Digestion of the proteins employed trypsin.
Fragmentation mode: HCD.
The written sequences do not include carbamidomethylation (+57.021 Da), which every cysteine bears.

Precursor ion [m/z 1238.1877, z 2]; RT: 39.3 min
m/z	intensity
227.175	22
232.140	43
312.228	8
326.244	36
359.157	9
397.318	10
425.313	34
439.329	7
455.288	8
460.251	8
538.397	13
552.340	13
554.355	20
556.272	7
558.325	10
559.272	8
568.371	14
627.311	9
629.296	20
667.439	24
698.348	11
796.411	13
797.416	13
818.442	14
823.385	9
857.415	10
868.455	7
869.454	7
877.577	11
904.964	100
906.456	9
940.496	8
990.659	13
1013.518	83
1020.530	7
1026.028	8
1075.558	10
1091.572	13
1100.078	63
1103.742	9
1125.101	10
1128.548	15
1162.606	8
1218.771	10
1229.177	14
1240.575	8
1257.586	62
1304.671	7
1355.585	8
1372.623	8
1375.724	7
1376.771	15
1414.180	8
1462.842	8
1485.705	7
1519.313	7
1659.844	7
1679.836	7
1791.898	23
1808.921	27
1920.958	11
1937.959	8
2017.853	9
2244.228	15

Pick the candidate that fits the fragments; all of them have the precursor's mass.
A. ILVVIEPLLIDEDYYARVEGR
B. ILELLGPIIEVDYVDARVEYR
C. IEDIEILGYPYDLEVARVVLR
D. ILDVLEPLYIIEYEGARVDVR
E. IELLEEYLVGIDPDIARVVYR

Which one? A, ILVVIEPLLIDEDYYARVEGR. Match counts for b and y ions: 25 for A, 2 for B, 0 for C, 3 for D and 0 for E.

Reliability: 99%
Fragment annotation: 227.175 b2 | 232.140 y2 | 312.228 LVV internal | 326.244 b3 | 397.318 a4 | 425.313 b4 | 455.288 LLID internal | 460.251 y4 | 538.397 b5 | 552.340 PLLID internal | 629.296 y10++ | 667.439 b6 | 877.577 b8 | 904.964 y15++ | 990.659 b9 | 1013.518 y8 | 1026.028 y17++ | 1075.558 y18++ | 1103.742 b10 | 1125.101 y19++ | 1128.548 y9 | 1218.771 b11 | 1229.177 precursor-H2O++ | 1257.586 y10 | 1355.585 y11-NH3 | 1372.623 y11 | 1462.842 b13 | 1485.705 y12 | 1791.898 y15-NH3 | 1808.921 y15 | 1937.959 y16 | 2244.228 b19